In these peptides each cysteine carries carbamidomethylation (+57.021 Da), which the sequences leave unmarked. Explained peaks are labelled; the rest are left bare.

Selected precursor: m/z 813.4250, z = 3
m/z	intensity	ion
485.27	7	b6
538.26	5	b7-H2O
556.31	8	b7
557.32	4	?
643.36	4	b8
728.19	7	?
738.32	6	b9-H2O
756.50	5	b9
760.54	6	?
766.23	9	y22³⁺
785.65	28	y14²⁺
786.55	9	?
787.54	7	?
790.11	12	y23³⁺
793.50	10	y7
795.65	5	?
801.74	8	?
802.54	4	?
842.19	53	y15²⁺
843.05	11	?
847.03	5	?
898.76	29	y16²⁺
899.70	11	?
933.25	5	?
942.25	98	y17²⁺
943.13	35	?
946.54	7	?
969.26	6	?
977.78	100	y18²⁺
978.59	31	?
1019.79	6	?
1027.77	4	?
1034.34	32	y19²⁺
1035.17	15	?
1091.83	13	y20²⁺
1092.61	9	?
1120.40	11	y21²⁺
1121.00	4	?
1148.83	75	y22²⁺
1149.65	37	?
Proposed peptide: AAGGDLASILDEGEQAFVHSLLPK
Est. probability: 99%
Modifications: none
Molecular formula: C108H172N28O36
Precursor mass error: +1.7 ppm
Backbone bonds with an ion: 11 of 23
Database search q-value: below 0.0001

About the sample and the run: Sample species: Magallana gigas. Experimental condition: material: gill mitochondria; extract: phosphoprotein-enriched mitochondrial proteins. enzyme=trypsin. Low-resolution MS/MS; allow 0.5 m/z on fragment masses.